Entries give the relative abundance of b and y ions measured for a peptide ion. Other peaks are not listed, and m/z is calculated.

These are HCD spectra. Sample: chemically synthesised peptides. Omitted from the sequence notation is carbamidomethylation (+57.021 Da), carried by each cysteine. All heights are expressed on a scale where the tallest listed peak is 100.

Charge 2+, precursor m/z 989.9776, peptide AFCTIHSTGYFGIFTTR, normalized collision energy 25
175.119 7 y1
379.143 7 b3
480.191 21 b4
524.283 29 y4
593.275 21 b5
693.844 43 y12(2+)
730.334 79 b6
750.386 7 y13(2+)
800.910 21 y14(2+)
817.366 36 b7
841.457 21 y7
880.925 50 y15(2+)
918.414 21 b8
954.459 7 y16(2+)
975.435 21 b9
1061.542 43 y9
1138.499 14 b10
1162.589 43 y10
1249.621 100 y11
1386.680 93 y12
1499.764 7 y13

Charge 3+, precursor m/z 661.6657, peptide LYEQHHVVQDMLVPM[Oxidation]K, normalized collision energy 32
147.113 11 y1
277.155 13 b2
294.148 10 y2
391.201 100 y3
404.690 10 b6(2+)
406.197 3 b3
454.225 12 b7(2+)
490.269 10 y4
503.759 6 b8(2+)
567.788 6 b9(2+)
603.353 4 y5
625.302 49 b10(2+)
656.841 2 y11(2+)
671.315 3 b5
690.822 20 b11(2+)
725.371 4 y12(2+)
734.394 5 y6
747.364 10 b12(2+)
789.400 2 y13(2+)
796.898 3 b13(2+)
808.374 16 b6
845.424 4 b14(2+)
849.421 6 y7
853.921 6 y14(2+)
907.442 9 b7
935.453 4 y15(2+)
977.479 4 y8
1006.510 6 b8
1076.548 4 y9
1249.596 1 b10
1380.636 4 b11

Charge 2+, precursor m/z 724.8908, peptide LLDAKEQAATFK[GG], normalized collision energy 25
227.175 14 b2
261.156 100 y1
342.202 16 b3
408.224 69 y2
413.239 8 b4
509.272 41 y3
521.282 2 b10(2+)
541.334 6 b5
554.293 7 y9(2+)
580.309 19 y4
611.807 23 y10(2+)
651.346 15 y5
668.349 48 y11(2+)
670.377 10 b6
779.405 5 y6
798.436 17 b7
869.473 20 b8
908.447 10 y7
940.510 34 b9
1036.542 11 y8
1041.557 31 b10
1107.579 9 y9
1188.626 29 b11
1222.606 25 y10
1335.690 2 y11

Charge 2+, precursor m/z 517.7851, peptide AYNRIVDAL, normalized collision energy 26
132.102 72 y1
203.139 35 y2
235.108 12 b2
318.166 12 y3
416.719 22 b7(2+)
452.238 19 b8(2+)
505.252 12 b4
618.336 22 b5
686.420 6 y6
717.404 63 b6
800.462 47 y7
832.431 100 b7
903.468 97 b8

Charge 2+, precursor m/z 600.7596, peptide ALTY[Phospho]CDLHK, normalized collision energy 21
147.113 6 y1
185.128 20 b2
284.172 5 y2
286.176 6 b3
397.256 4 y3
508.699 100 y7(2+)
512.283 3 y4
527.707 2 b8(2+)
529.206 2 b4
565.241 19 y8(2+)
672.313 9 y5
804.263 3 b6
915.343 17 y6
917.347 2 b7
1016.391 52 y7
1054.406 10 b8

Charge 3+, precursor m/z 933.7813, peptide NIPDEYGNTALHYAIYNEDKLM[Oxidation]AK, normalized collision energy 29
147.113 12 y1
218.150 17 y2
228.134 83 b2
325.187 8 b3
365.185 29 y3
478.269 21 y4
564.274 12 y9(2+)
606.364 42 y5
620.816 8 y10(2+)
721.391 21 y6
732.320 4 b6
806.395 21 y13(2+)
850.434 8 y7
862.937 8 y14(2+)
898.456 8 y15(2+)
918.434 4 b16(2+)
948.980 8 y16(2+)
964.477 29 y8
1006.001 8 y17(2+)
1034.512 54 y18(2+)
1039.976 8 b18(2+)
1116.044 25 y19(2+)
1127.540 54 y9
1180.565 25 y20(2+)
1238.078 21 y21(2+)
1240.624 21 y10
1286.605 100 y22(2+)
1311.661 25 y11
1474.725 25 y12
1611.784 8 y13

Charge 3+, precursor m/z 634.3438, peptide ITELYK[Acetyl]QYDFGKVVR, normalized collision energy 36
175.119 41 y1
215.139 43 b2
344.182 33 b3
353.224 10 y6(2+)
373.256 32 y3
558.372 38 y5
641.351 51 y10(2+)
705.441 78 y6
722.883 24 y11(2+)
779.425 12 y12(2+)
820.468 64 y7
894.470 10 y14(2+)
983.531 94 y8
1111.589 100 y9
1281.695 38 y10